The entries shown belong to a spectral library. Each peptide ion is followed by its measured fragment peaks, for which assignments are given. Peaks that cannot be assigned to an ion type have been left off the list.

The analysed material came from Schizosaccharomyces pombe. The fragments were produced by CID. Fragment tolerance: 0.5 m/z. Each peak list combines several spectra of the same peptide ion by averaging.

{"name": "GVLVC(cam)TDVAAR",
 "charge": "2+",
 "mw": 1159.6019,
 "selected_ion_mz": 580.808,
 "masses": [246.2, 270.2, 317.3, 341.2, 369.2, 397.0, 416.2, 446.3, 502.8, 529.3, 531.3, 571.9, 630.4, 632.5, 774.4, 792.3, 844.5, 891.4, 892.3, 915.4, 986.4, 1004.5],
 "heights": [10.7, 14.7, 13.8, 8.2, 19.4, 5.9, 8.7, 13.0, 40.2, 12.6, 11.5, 81.7, 12.3, 26.8, 7.0, 100.0, 13.1, 42.2, 7.8, 10.4, 11.0, 6.0],
 "ion": ["y2", "b3", "y3", "a4", "b4", "y7(2+)", "y4", "y8(2+)", "y9(2+)", "b5", "y5", "prec-H2O(2+)", "b6", "y6", "y7-H2O", "y7", "b8", "y8", "y8 13C", "b9", "b10", "y9"]}
Match confidence: near certain, 99%

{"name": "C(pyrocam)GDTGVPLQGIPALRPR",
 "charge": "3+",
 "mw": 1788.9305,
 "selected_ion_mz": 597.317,
 "masses": [417.1, 440.5, 474.0, 555.1, 573.2, 574.3, 609.5, 659.0, 687.6],
 "heights": [4.3, 2.6, 5.6, 6.2, 23.9, 2.5, 100.0, 7.0, 16.2],
 "ion": ["b4", "y8(2+)", "b5", "b6-H2O", "b6", "b6 13C", "y11(2+)", "y12(2+)", "y13(2+)"]}
Match confidence: near certain, 99%